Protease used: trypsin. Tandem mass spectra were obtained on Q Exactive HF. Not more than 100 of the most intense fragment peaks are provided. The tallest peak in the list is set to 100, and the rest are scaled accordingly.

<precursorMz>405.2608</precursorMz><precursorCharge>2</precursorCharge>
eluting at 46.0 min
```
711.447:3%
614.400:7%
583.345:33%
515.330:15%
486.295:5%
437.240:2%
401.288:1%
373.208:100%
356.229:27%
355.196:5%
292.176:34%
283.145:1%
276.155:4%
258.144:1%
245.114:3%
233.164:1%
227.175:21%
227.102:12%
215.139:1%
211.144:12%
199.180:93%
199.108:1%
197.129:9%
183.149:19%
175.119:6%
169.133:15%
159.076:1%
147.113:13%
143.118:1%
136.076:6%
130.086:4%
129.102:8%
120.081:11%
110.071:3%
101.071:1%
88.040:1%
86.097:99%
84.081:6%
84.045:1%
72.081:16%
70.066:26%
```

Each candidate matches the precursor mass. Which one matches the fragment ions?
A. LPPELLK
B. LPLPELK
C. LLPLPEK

C. Tally of matched b and y ions: 3 for A, 3 for B and 7 for C.

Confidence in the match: firm
Ions assigned:
| m/z | ion |
|---|---|
| 147.113 | y1 |
| 276.155 | y2 |
| 373.208 | y3 |
| 486.295 | y4 |
| 583.345 | y5 |
| 292.176 | y5(2+) |
| 227.175 | b2 |
| 129.102 | y1-H2O |
| 130.086 | y1-NH3 |
| 258.144 | y2-H2O |
| 355.196 | y3-H2O |
| 199.180 | a2 |
| 183.149 | int LP-CO |
| 199.108 | int PE-CO |
| 211.144 | int LP |
| 227.102 | int PE |
| 437.240 | int PLPE |
| 70.066 | imm(P) |
| 84.045 | imm(E-H2O) |
| 84.081 | imm(K-NH3) |
| 86.097 | imm(L/I) |
Probably co-isolated: VPVNLLR, charge 2, m/z 405.76; its peaks: y1 175.119, b2 197.129, y3 401.288, y4 515.330, y5 614.400, y6 711.447